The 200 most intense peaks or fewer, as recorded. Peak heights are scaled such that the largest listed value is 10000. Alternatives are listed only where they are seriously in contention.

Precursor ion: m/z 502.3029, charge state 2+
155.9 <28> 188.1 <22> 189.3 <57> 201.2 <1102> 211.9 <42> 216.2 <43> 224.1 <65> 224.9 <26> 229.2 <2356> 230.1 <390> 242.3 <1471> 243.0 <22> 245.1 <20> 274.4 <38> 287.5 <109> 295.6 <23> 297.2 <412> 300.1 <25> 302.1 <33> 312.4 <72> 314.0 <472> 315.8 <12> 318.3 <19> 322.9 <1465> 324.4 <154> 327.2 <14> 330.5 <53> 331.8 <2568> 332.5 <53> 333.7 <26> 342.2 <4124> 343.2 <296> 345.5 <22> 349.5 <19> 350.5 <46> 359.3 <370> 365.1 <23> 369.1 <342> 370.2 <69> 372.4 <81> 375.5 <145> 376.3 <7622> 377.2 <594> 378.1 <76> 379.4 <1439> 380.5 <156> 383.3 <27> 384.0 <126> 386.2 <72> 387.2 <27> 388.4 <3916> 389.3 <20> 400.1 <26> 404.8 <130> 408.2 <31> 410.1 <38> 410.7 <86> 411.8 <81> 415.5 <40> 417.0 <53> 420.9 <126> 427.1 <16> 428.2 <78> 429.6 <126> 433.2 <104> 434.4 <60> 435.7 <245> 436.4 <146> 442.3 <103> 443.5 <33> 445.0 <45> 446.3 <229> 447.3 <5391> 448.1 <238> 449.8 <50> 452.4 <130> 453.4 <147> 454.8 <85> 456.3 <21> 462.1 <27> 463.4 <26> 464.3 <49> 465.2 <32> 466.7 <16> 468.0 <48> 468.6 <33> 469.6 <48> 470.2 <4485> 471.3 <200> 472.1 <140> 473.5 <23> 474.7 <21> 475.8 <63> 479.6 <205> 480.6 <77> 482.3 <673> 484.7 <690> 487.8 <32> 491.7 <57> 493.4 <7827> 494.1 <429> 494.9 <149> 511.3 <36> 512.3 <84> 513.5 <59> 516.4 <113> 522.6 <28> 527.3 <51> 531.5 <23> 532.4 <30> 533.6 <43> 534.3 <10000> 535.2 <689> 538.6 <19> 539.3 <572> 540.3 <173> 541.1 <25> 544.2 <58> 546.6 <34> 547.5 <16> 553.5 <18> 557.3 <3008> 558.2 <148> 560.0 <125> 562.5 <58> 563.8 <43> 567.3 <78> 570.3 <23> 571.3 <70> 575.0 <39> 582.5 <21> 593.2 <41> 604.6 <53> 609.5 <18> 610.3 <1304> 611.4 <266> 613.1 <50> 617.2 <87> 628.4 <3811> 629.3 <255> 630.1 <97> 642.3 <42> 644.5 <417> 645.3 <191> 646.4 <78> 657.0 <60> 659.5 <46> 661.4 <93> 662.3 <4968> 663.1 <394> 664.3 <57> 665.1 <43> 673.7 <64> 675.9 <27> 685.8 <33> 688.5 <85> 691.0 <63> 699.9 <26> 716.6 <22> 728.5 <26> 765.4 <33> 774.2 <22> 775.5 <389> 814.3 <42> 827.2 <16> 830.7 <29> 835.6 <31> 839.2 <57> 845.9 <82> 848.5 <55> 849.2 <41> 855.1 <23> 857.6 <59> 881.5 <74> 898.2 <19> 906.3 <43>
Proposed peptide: DLLQSAK(tmt)
Est. probability: 99%
Mods: a TMT 6/10/11-plex tag on K7
Intensity explained: 83%
Cleavages seen: 5 of 6
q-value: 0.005
Taxon: Mus musculus
Measured neutral mass: 1002.591 Da
Ion assignments:
a(2) 201.2
b(2) 229.2
y(4)-H2O++ 322.9
y(4)++ 331.8
b(3) 342.2
y(1)-NH3 359.3
y(1) 376.3
y(1) isotope 377.2
y(5)-H2O++ 379.4
y(5)++ 388.4
y(2) 447.3
y(2) isotope 448.1
b(4) 470.2
b(4) isotope 471.3
precursor-H2O++ 493.4
y(3) 534.3
y(3) isotope 535.2
b(5)-H2O 539.3
b(5)-H2O isotope 540.3
b(5) 557.3
b(5) isotope 558.2
b(6)-H2O 610.3
b(6) 628.4
b(6) isotope 629.3
y(4)-H2O 644.5
y(4) 662.3
y(5) 775.5

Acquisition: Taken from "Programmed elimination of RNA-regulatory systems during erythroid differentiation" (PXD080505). Species in the dataset: Homo sapiens and Mus musculus. The sample: material: sorted blood reticulocytes; method: TMT multiplexed, SPS-MS3 with FAIMS; fraction: BPRP fraction 10. Digestion enzyme: trypsin. Acquired with CID fragmentation. The fragment scans are low resolution (about ±0.5 m/z).